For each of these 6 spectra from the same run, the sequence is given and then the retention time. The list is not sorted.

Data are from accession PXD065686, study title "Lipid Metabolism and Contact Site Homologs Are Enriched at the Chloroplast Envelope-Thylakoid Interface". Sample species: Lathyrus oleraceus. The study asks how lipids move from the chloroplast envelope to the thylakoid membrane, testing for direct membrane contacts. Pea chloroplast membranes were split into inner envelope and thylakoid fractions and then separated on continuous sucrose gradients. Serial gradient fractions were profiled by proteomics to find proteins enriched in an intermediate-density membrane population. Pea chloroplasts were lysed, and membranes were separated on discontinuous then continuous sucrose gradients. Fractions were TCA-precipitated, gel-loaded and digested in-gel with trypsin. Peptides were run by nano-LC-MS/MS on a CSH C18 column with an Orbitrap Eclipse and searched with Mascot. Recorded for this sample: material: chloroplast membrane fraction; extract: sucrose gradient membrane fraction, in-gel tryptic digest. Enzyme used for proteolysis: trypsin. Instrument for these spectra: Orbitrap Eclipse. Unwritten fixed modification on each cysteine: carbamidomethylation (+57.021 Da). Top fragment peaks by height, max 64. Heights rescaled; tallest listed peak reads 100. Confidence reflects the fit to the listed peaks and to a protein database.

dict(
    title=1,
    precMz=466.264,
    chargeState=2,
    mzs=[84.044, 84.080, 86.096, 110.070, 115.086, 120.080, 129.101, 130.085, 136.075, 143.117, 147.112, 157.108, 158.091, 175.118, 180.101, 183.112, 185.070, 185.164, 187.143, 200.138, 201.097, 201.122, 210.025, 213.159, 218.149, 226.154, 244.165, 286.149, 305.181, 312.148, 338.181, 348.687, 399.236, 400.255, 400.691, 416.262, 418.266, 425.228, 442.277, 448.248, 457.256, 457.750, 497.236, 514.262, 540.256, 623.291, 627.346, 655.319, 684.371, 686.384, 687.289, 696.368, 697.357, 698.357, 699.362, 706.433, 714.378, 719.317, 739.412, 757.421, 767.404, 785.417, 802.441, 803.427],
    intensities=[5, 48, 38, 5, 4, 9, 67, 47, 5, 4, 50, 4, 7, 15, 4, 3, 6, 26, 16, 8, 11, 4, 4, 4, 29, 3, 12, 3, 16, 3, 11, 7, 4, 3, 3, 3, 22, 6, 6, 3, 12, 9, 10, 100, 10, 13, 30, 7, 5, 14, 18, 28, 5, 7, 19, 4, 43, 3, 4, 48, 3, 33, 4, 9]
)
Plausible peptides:
  RELDLSAK	secure
Explained peaks: 84.044 Imm-E-H2O, 84.080 Imm-K-NH3, 86.096 Imm-L/I, 129.101 y1-H2O, 130.085 y1-NH3, 147.112 y1, 200.138 y2-H2O, 201.122 y2-NH3, 218.149 y2, 286.149 b2, 305.181 y3, 348.687 b6-H2O++, 399.236 b3, 400.255 y4-H2O, 418.266 y4, 457.256 precursor-H2O++, 457.750 precursor-NH3++, 497.236 b4-NH3, 514.262 b4, 627.346 b5, 686.384 a6, 696.368 b6-H2O, 697.357 b6-NH3, 714.378 b6, 757.421 a7, 767.404 b7-H2O, 785.417 b7
Elution time: 17.1 minutes

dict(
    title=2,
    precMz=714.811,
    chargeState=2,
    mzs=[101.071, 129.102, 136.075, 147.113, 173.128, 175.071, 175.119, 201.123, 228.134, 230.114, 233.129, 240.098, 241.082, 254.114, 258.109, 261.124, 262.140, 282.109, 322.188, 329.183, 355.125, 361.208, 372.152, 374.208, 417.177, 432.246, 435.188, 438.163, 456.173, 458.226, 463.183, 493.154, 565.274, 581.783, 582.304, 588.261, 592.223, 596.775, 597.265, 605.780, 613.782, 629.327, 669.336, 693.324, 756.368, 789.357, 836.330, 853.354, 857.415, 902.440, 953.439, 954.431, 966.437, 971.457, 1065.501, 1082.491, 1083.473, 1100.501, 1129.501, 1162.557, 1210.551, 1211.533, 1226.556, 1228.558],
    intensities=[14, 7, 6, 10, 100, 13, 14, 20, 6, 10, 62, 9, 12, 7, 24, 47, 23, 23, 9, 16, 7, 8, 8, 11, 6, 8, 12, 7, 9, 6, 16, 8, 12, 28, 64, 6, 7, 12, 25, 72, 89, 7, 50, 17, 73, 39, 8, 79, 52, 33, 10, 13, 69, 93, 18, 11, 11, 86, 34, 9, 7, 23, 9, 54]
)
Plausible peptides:
  DSPYICNM[Oxidation]AVDK	secure
Explained peaks: 129.102 y1-H2O, 136.075 Imm-Y, 147.113 y1, 175.071 a2, 262.140 y2, 282.109 b3-H2O, 361.208 y3, 374.208 int PYI, 432.246 y4, 435.188 a4, 463.183 b4, 493.154 int CNM[Oxidation]A, 581.783 y10-CH4SO++, 613.782 y10++, 629.327 y6-CH4SO, 693.324 y6, 789.357 y7-CH4SO, 836.330 y7-NH3, 853.354 y7, 902.440 y8-CH4SO, 966.437 y8, 1065.501 y9-CH4SO, 1129.501 y9, 1162.557 y10-CH4SO, 1226.556 y10
Apparently also in the isolation window: TVQENTSSPYFR, charge 2, m/z 714.84; its peaks: 175.119 y1, 201.123 b2, 322.188 y2, 329.183 b3, 458.226 b4, 582.304 y4, 669.336 y5, 756.368 y6, 857.415 y7, 971.457 y8, 1100.501 y9, 1228.558 y10
Elution time: 36.5 minutes

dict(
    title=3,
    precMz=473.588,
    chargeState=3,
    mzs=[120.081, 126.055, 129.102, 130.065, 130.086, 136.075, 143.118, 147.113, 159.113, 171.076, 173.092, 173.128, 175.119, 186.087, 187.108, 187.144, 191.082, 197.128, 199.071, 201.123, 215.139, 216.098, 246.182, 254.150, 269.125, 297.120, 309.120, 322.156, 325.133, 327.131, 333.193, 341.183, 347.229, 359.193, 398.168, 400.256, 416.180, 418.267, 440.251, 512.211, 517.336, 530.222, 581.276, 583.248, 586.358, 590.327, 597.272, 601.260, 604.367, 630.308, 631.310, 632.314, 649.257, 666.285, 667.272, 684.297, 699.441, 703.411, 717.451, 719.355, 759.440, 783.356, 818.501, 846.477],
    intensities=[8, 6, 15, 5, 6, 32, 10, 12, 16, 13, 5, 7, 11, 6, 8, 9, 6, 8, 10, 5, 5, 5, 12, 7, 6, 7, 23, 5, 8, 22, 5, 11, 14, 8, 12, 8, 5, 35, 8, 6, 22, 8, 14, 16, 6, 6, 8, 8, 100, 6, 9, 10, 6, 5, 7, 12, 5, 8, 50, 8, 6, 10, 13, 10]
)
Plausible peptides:
  ESQANATLSVATVK	secure
Explained peaks: 129.102 y1-H2O, 130.086 y1-NH3, 147.113 y1, 159.113 int SV-CO, 173.092 int AT, 186.087 int AN, 187.108 int SV, 187.144 int TL-CO, 197.128 int TL-H2O, 199.071 b2-H2O, 201.123 y4-NH3++, 215.139 int TL, 216.098 int SQ, 246.182 y2, 327.131 b3-H2O, 347.229 y3, 359.193 int SVAT, 398.168 b4-H2O, 400.256 y4-H2O, 416.180 b4, 418.267 y4, 512.211 b5-H2O, 517.336 y5, 530.222 b5, 583.248 b6-H2O, 586.358 y6-H2O, 601.260 b6, 604.367 y6, 684.297 b7-H2O, 699.441 y7-H2O, 717.451 y7, 818.501 y8
Elution time: 41.7 minutes

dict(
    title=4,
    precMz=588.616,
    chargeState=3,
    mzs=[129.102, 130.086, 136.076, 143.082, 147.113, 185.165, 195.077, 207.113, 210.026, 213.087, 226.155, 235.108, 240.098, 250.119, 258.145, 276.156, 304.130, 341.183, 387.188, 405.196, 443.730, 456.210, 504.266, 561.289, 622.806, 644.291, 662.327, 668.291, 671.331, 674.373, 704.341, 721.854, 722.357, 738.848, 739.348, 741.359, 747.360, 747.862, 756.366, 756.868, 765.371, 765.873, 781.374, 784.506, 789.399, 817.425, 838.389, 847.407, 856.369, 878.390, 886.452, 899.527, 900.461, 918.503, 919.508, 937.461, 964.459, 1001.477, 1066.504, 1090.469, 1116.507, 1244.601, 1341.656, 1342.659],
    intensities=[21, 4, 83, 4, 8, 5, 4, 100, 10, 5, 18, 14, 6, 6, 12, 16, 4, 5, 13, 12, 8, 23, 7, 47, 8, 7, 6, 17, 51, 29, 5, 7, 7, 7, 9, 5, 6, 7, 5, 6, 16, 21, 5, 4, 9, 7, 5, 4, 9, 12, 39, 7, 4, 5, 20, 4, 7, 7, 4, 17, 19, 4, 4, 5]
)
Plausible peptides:
  AYSTPKDDPDLGVEEK	secure
Explained peaks: 129.102 y1-H2O, 130.086 y1-NH3, 136.076 Imm-Y, 147.113 y1, 207.113 a2, 213.087 int DP, 226.155 int PK, 235.108 b2, 258.145 y2-H2O, 276.156 y2, 304.130 b3-H2O, 341.183 int PKD, 387.188 y3-H2O, 405.196 y3, 443.730 y8++, 456.210 int PKDD, 504.266 y4, 561.289 y5, 622.806 y11++, 662.327 y12-H2O++, 668.291 int PKDDPD, 671.331 y12++, 674.373 y6, 721.854 y13++, 722.357 y13++ iso1, 756.366 y14-H2O++, 756.868 y14-H2O++ iso1, 765.371 y14++, 765.873 y14++ iso1, 789.399 y7, 838.389 y15-NH3++, 878.390 b8, 886.452 y8, 1001.477 y9, 1090.469 b10, 1116.507 y10, 1244.601 y11, 1341.656 y12, 1342.659 y12 iso1
Elution time: 36.9 minutes

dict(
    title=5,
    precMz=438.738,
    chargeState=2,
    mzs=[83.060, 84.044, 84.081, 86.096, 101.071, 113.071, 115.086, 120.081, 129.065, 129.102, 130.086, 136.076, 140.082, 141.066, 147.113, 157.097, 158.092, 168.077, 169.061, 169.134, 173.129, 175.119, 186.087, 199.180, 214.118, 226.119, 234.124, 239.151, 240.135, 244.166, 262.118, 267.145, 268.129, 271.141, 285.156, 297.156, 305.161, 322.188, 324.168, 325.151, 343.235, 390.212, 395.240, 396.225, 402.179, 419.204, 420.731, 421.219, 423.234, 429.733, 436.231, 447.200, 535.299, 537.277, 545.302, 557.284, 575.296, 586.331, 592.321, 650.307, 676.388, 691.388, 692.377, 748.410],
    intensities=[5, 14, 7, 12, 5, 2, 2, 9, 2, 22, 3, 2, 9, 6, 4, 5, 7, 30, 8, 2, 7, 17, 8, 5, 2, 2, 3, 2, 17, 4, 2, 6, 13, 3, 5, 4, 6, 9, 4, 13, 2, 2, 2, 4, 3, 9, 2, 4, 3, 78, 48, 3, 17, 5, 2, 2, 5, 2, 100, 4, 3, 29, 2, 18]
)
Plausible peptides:
  QGVGVNFR	secure
Explained peaks: 84.044 Imm-Q-NH3, 101.071 a1, 120.081 Imm-F, 129.102 int GV-CO, 157.097 int GV, 158.092 a2, 168.077 b2-H2O, 169.061 b2-NH3, 175.119 y1, 186.087 b2, 214.118 int VN, 234.124 int NF-CO, 262.118 int NF, 267.145 b3-H2O, 268.129 b3-NH3, 271.141 int GVN, 285.156 b3, 305.161 y2-NH3, 322.188 y2, 324.168 b4-H2O, 325.151 b4-NH3, 419.204 y3-NH3, 423.234 b5-H2O, 429.733 precursor-H2O++, 436.231 y3, 535.299 y4, 537.277 b6-H2O, 575.296 y5-NH3, 592.321 y5, 691.388 y6, 748.410 y7
Elution time: 34.1 minutes

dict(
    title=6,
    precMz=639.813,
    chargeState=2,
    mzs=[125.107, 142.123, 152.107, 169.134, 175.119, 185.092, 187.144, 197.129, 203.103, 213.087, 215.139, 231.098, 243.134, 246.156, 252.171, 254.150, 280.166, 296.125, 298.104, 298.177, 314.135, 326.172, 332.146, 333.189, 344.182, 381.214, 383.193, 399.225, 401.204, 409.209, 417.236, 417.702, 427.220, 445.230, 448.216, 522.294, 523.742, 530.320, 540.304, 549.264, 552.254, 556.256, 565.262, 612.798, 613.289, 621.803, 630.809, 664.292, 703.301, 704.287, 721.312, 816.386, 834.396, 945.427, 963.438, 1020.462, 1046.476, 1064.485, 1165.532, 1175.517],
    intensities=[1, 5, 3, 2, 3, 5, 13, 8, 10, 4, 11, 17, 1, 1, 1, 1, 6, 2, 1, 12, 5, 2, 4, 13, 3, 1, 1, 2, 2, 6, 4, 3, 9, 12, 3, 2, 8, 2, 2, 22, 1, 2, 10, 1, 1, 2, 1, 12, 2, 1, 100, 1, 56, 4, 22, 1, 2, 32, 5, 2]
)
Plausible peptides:
  LTTEIGDTDSAR	secure
Explained peaks: 175.119 y1, 185.092 int TT-H2O, 187.144 a2, 197.129 b2-H2O, 203.103 int TT, 213.087 int TE-H2O, 215.139 b2, 231.098 int TE, 243.134 int EI, 246.156 y2, 298.177 b3-H2O, 314.135 int TTE-H2O, 326.172 int TEI-H2O, 332.146 int TTE, 333.189 y3, 344.182 int TEI, 401.204 int TEIG, 417.236 a4, 417.702 y8++, 427.220 b4-H2O, 445.230 b4, 448.216 y4, 523.742 y10-H2O++, 540.304 b5-H2O, 549.264 y5, 630.809 precursor-H2O++, 664.292 y6, 703.301 y7-H2O, 704.287 y7-NH3, 721.312 y7, 816.386 y8-H2O, 834.396 y8, 945.427 y9-H2O, 963.438 y9, 1046.476 y10-H2O, 1064.485 y10, 1165.532 y11
Elution time: 30.4 minutes